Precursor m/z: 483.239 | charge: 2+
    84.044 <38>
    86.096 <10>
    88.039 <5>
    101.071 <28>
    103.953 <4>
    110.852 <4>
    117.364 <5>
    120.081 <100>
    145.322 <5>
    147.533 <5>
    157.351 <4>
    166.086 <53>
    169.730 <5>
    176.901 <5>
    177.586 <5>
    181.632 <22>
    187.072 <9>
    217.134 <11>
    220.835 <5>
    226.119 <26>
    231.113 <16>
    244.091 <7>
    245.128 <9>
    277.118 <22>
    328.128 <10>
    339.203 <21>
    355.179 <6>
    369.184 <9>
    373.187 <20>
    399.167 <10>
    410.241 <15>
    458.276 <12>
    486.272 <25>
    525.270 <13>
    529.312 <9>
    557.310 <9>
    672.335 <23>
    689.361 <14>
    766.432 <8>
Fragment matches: 120.081 = imm. F; 166.086 = y_1; 84.044 = imm. Q-17; 101.071 = imm. Q; 226.119 = int(PQ); 486.272 = b_4; 672.335 = b_6; 277.118 = y_2-17; 339.203 = int(PQL); 373.187 = b_3; 410.241 = int(PQLA); 525.270 = int(PQLAD); 458.276 = a_4; 217.134 = a_2; 86.096 = imm. L/I; 187.072 = int(AD); 245.128 = b_2; 529.312 = a_5; 557.310 = b_5; 244.091 = int(DQ); 355.179 = b_3-18; 88.039 = imm. D
Top candidate: FPQLADQF - 99%
Cleavages seen: 6 of 7
Precursor neutral mass: 964.463 Da

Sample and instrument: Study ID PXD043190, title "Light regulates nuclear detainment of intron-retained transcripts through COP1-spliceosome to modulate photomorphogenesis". Source species: Arabidopsis thaliana. Enzyme used for proteolysis: trypsin. Measured on Orbitrap Fusion (HCD).